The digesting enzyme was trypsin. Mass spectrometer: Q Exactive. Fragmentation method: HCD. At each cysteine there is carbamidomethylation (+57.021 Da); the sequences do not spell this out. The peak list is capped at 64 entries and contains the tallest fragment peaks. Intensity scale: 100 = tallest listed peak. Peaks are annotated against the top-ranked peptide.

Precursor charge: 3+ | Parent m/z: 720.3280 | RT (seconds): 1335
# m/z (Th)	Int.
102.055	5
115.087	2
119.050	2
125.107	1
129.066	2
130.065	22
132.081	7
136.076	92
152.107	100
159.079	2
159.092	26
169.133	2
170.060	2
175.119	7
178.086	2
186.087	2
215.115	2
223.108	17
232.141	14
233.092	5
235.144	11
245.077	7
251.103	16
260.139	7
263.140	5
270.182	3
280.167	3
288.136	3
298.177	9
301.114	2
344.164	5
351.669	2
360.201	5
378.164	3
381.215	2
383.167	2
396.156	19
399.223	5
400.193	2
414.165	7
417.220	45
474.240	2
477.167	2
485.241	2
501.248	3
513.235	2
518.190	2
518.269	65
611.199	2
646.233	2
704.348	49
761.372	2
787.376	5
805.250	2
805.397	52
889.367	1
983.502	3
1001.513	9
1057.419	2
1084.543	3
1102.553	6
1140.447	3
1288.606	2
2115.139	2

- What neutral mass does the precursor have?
  A neutral mass of 2157.962 Da follows from (m/z − 1.00728) × 3.

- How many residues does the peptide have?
  18 residues long.

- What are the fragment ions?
  y1+ +R (175.119), y2+ +G (232.141), y3+ +Q (360.201), y4+ +G (417.220), y5+ +T (518.269), y6+ +W (704.348), y7+ +T (805.397), y8+ +K[Crotonyl] (1001.513), b2+ +YS (251.103), b3+ +Y (414.165), b4+ +V (513.235), b9+ (1057.419), y2-NH3+ (215.115), y4-NH3+ (400.193), y6-NH3++ (344.164), y8-H2O+ (983.502), b2-H2O+ (233.092), b3-H2O+ (396.156), b10-H2O+ (1140.447), a2+ (223.108), a4+ (485.241), GQ internal (186.087), YV-CO internal (235.144), DE internal (245.077), TW-CO internal (260.139), YV internal (263.140), TK[Crotonyl]-CO internal (270.182), TK[Crotonyl]-H2O internal (280.167), TW internal (288.136), TK[Crotonyl] internal (298.177), ENG internal (301.114), YVD internal (378.164), TK[Crotonyl]T-H2O internal (381.215), TK[Crotonyl]T internal (399.223), imm. E (102.055), imm. Y (136.076), imm. W (159.092)

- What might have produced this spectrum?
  {"YSYVDENGETK[Crotonyl]TWTGQGR": "firm"}